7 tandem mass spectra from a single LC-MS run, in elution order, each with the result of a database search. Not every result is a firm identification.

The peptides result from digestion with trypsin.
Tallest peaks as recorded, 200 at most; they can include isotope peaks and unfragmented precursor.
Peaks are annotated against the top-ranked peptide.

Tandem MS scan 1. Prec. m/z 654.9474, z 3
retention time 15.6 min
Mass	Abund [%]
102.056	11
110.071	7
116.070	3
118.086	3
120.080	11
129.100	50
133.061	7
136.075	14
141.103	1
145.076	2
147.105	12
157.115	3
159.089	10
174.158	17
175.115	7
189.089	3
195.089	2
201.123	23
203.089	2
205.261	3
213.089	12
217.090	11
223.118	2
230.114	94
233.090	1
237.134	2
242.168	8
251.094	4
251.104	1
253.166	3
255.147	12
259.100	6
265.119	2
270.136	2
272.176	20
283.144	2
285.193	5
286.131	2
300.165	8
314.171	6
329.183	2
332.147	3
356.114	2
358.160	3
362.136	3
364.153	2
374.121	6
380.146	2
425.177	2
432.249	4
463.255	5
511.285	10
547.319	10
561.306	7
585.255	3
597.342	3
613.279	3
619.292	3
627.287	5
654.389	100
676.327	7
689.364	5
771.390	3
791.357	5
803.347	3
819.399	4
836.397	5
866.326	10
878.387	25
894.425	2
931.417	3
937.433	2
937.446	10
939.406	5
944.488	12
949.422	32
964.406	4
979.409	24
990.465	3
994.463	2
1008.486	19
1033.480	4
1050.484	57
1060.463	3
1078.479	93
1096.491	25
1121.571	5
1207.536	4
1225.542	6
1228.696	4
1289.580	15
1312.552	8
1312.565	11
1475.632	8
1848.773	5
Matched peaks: 175.115 [y1 +R]; 432.249 [y3 +KE]; 561.306 [y4 +E]; 676.327 [y5 +D]; 791.357 [y6 +D]; 878.387 [y7 +S]; 949.422 [y8 +A]; 1096.491 [y9 +F]; 1225.542 [y10 +E]; 613.279 [y10^2]; 1312.565 [y11 +S]; 1475.632 [y12 +Y]; 1848.773 [y15 +DEE]; 358.160 [b3 +LDE]; 866.326 [b7]; 931.417 [y8-18]; 1078.479 [y9-18]; 1207.536 [y10-18]; 201.123 [a2]; 362.136 [int. EYS-18]; 364.153 [int. SEF]; 374.121 [int. DEE]; 380.146 [int. EYS]; 102.056 [immonium E]; 120.080 [immonium F]; 136.075 [immonium Y]
Proposed peptide: LDEEYSEFASDDEKER via the M+1 peak
Estimated probability: 0.99
Modified residues: none | Explained intensity: 33% | Bond coverage: 13 of 15

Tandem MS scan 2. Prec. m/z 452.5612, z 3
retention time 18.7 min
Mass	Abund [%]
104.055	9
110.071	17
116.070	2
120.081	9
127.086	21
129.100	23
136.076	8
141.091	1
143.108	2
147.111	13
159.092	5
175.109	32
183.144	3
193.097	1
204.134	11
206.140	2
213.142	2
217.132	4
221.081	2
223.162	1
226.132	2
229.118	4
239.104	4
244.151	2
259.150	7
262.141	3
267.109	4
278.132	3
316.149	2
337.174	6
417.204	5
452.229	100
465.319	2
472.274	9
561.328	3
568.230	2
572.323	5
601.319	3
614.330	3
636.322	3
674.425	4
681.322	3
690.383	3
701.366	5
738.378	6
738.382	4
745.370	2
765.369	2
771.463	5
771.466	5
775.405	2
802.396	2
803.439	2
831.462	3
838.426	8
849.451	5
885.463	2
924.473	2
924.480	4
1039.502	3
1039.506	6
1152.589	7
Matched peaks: 147.111 [y1 +K]; 262.141 [y2 +D]; 472.274 [y4 +PL]; 601.319 [y5 +E]; 738.378 [y6 +H]; 924.480 [y8 +SV]; 1039.506 [y9 +D]; 1152.589 [y10 +L]; 452.229 [parent^3]; 316.149 [int. LDS]; 104.055 [immonium M]; 110.071 [immonium H]
Proposed peptide: AMLDSVHEPLDK via the M+1 peak
Estimated probability: 0.99
Modified residues: none | Explained intensity: 42% | Bond coverage: 8 of 11

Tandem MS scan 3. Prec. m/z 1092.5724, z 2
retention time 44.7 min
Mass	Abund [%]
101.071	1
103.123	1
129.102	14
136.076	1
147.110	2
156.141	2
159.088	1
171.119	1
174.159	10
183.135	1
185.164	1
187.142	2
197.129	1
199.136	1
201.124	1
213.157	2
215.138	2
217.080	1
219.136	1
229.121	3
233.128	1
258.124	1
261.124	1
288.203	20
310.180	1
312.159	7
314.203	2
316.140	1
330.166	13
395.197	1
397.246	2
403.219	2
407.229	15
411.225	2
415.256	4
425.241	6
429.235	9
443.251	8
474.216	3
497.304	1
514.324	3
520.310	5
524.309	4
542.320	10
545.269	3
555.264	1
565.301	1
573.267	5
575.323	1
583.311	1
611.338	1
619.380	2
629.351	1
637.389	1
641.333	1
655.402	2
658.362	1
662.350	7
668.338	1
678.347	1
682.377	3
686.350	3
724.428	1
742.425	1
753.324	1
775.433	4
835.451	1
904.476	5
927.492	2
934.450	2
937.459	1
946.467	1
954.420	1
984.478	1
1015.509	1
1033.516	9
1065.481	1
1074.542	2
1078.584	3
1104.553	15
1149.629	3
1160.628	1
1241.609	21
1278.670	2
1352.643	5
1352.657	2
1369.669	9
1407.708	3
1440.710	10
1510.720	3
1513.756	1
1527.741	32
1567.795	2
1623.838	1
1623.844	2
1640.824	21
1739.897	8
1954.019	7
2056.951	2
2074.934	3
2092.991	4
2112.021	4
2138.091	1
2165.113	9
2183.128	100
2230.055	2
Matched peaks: 288.203 [y2 +LR]; 575.323 [y5 +TAD]; 662.350 [y6 +S]; 775.433 [y7 +I]; 904.476 [y8 +E]; 1033.516 [y9 +E]; 1104.553 [y10 +A]; 1241.609 [y11 +H]; 1369.669 [y12 +Q]; 1440.710 [y13 +A]; 1527.741 [y14 +S]; 1640.824 [y15 +I]; 1739.897 [y16 +V]; 1954.019 [y18 +TI]; 229.121 [b2 +ID]; 330.166 [b3 +T]; 443.251 [b4 +I]; 542.320 [b5 +V]; 655.402 [b6 +I]; 742.425 [b7 +S]; 1078.584 [b10 +AQH]; 1149.629 [b11 +A]; 1278.670 [b12 +E]; 1407.708 [b13 +E]; 1015.509 [y9-18]; 1352.643 [y12-17]; 1510.720 [y14-17]; 312.159 [b3-18]; 425.241 [b4-18]; 524.309 [b5-18]; 637.389 [b6-18]; 724.428 [b7-18]; 201.124 [a2]; 415.256 [a4]; 514.324 [a5]; 197.129 [int. TI-18]; 215.138 [int. TI]; 217.080 [int. DT]; 429.235 [int. DTIV]; 101.071 [immonium Q]
Proposed peptide: IDTIVISAQHAEEISTADLR via the M+2 peak
Estimated probability: 0.99
Modified residues: none | Explained intensity: 51% | Bond coverage: 15 of 19

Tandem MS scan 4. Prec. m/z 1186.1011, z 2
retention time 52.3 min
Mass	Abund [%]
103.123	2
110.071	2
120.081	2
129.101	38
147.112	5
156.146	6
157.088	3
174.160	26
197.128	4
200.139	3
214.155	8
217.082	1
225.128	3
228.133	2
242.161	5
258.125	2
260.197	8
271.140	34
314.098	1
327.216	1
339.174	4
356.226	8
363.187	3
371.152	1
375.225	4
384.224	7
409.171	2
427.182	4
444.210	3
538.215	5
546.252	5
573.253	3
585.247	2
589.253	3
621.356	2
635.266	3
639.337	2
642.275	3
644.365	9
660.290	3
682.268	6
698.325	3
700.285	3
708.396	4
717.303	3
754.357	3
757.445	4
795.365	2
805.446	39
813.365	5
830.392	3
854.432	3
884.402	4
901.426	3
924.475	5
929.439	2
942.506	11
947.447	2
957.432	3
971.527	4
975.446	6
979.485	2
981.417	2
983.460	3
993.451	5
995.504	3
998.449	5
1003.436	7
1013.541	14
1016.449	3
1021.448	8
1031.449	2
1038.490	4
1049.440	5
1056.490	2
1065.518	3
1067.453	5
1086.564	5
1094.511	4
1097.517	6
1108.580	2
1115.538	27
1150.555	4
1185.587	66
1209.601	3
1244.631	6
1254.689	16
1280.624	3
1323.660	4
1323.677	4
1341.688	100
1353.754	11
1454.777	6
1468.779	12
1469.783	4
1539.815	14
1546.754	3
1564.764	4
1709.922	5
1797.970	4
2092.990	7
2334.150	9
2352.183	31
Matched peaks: 147.112 [y1 +K]; 260.197 [y2 +I]; 375.225 [y3 +D]; 621.356 [y5 +FV]; 708.396 [y6 +S]; 805.446 [y7 +P]; 942.506 [y8 +H]; 1013.541 [y9 +A]; 1254.689 [y12 +AAV]; 1353.754 [y13 +V]; 1468.779 [y14 +D]; 1539.815 [y15 +A]; 1709.922 [y17 +GL]; 444.210 [b4]; 573.253 [b5 +E]; 660.290 [b6 +S]; 717.303 [b7 +G]; 830.392 [b8 +L]; 901.426 [b9 +A]; 1016.449 [b10 +D]; 1115.538 [b11 +V]; 1564.764 [b16]; 129.101 [y1-18]; 427.182 [b4-17]; 642.275 [b6-18]; 700.285 [b7-17]; 813.365 [b8-17]; 884.402 [b9-17]; 998.449 [b10-18]; 1097.517 [b11-18]; 1546.754 [b16-18]; 2092.990 [b21-17]; 214.155 [a2]; 110.071 [immonium H]; 120.081 [immonium F]; 1469.783 [y14 isotope]
Proposed peptide: QIDSESGLADVAAVAHPSFVDIK via the M+2 peak
Estimated probability: 0.99
Modified residues: none | Explained intensity: 37% | Bond coverage: 16 of 22

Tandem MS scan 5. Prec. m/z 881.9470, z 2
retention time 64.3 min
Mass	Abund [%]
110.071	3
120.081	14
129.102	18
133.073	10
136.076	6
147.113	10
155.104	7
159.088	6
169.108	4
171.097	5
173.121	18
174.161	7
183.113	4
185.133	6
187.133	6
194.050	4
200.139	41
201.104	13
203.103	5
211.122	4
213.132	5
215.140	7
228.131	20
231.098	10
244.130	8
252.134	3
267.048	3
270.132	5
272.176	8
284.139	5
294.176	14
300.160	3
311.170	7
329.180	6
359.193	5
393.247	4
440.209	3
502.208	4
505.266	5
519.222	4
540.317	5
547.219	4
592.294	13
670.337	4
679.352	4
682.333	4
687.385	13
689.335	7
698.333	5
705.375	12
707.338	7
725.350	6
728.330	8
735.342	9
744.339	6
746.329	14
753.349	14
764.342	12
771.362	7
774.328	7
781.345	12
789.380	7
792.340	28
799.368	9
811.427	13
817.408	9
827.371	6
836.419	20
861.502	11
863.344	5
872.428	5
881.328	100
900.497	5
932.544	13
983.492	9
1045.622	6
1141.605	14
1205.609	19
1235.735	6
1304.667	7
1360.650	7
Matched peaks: 147.113 [y1 +K]; 294.176 [y2 +F]; 393.247 [y3 +V]; 540.317 [y4 +F]; 687.385 [y5 +F]; 900.497 [y7 +NV]; 1205.609 [y10 +GTM[Oxidation]]; 1304.667 [y11 +V]; 228.131 [b2 +NI]; 329.180 [b3 +T]; 129.102 [y1-18]; 1141.605 [y10-64]; 311.170 [b3-18]; 440.209 [b4-18]; 698.333 [b7-17]; 200.139 [a2]; 872.428 [parent-18^2]; 120.081 [immonium F]
Proposed peptide: NITEVGTM[Oxidation]NVFFVFK via the M+1 peak
Estimated probability: 0.99
Modified residues: oxidation on M8 | Explained intensity: 26% | Bond coverage: 10 of 14

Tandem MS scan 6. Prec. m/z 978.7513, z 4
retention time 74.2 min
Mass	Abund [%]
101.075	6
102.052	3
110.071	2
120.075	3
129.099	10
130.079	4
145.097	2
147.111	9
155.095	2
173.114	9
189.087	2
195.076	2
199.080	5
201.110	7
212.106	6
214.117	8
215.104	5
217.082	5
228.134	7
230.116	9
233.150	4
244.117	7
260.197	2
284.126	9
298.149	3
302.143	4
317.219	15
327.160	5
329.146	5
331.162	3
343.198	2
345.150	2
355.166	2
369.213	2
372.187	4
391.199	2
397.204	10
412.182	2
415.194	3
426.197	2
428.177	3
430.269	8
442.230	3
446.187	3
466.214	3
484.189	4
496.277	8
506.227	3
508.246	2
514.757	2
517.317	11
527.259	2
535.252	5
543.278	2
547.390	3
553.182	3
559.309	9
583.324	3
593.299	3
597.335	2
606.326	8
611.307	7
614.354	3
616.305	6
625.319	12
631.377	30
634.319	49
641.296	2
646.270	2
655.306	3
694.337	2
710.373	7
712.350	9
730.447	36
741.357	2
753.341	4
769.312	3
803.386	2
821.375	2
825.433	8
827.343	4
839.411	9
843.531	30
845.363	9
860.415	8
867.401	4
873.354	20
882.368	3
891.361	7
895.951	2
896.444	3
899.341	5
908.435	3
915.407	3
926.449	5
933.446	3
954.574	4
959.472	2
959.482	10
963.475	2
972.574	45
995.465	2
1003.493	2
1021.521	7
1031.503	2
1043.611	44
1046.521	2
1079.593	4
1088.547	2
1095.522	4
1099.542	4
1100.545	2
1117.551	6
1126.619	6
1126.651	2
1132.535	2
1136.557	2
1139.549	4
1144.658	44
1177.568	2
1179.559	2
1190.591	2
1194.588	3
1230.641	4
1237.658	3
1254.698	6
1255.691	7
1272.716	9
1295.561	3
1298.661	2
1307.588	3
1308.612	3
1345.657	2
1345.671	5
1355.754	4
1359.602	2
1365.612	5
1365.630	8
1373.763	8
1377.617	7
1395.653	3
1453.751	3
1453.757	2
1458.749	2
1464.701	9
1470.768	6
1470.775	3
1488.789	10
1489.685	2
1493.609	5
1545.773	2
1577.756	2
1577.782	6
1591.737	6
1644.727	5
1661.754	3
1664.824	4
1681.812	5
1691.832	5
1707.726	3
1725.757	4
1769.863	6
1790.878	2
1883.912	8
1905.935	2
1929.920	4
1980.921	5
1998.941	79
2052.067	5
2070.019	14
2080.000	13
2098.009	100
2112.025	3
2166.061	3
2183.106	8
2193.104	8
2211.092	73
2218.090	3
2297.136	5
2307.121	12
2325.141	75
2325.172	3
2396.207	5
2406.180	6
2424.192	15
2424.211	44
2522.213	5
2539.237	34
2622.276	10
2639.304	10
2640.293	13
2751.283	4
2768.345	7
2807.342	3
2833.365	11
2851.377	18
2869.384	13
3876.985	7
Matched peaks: no ion series assigned
Proposed peptide: no peptide assigned

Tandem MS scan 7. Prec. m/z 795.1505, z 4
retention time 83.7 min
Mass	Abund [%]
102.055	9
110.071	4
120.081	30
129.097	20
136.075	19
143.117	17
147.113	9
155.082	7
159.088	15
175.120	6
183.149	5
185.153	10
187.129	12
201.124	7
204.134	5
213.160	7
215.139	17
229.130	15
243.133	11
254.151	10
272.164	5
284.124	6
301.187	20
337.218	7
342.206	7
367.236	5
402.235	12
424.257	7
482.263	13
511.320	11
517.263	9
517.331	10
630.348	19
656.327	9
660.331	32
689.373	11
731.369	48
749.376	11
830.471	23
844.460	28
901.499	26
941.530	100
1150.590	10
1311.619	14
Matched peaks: 147.113 [y1 +K]; 204.134 [y2 +G]; 301.187 [y3 +P]; 402.235 [y4 +T]; 517.263 [y5 +D]; 630.348 [y6 +I]; 830.471 [y8 +SL]; 901.499 [y9 +A]; 243.133 [b2 +EI]; 342.206 [b3 +V]; 656.327 [b6 +EQG]; 102.055 [a1]; 215.139 [a2]; 136.075 [immonium Y]
Proposed peptide: EIVEQGLGIEDYTKDDIDEIASLIDTPGK via the M+1 peak
Estimated probability: 0.90
Modified residues: none | Explained intensity: 29% | Bond coverage: 11 of 28